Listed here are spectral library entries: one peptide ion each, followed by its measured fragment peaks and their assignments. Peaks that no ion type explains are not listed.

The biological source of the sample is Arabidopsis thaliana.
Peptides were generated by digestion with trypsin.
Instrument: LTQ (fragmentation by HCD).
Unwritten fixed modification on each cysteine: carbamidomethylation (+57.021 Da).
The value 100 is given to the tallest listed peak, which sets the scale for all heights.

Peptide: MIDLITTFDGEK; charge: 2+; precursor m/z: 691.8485
104.053 28 imm M
120.081 42 imm F
129.102 12 y1-H2O+
147.113 11 y1+
217.137 100 a2+
245.132 22 b2+
333.177 21 y3+
342.202 14 internal IDL
360.158 59 b3+
445.250 10 a4+
448.201 9 y4+
473.242 10 b4+
595.270 10 y5+
696.321 13 y6+
797.366 36 y7+
910.451 20 y8+
1023.535 8 y9+
1138.560 24 y10+
Certainty: confident, 99%

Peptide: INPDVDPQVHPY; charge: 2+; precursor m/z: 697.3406
110.071 11 imm H
136.075 12 imm Y
185.091 17 internal PD-CO
200.139 20 a2+
211.107 24 b2-NH3+
212.103 8 internal NP
213.086 78 internal PD
226.117 6 internal PQ
228.134 59 b2+
279.133 71 y2+
312.153 27 internal PDV
325.185 9 b3+
327.127 13 internal NPD
398.181 12 y3-H2O+
416.191 29 y3+
423.186 6 b4-NH3+
427.181 59 internal PDVD
440.212 14 b4+
462.244 34 internal PQVH
583.775 69 y10++
740.370 100 y6+
751.358 13 b7+
855.398 28 y7+
954.466 22 y8+
1069.487 16 y9+
1149.513 6 y10-NH3+
1166.542 40 y10+
Certainty: confident, 99%

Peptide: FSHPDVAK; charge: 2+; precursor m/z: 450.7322
110.071 58 imm H
120.081 52 imm F
129.102 100 y1-H2O+
130.086 43 y1-NH3+
147.113 67 y1+
201.123 17 y2-NH3+
207.113 11 a2+
218.150 14 y2+
317.219 11 y3+
333.682 23 y6++
354.157 11 b3-H2O+
372.165 14 b3+
377.199 9 y7++
529.297 40 y5+
Certainty: confident, 99%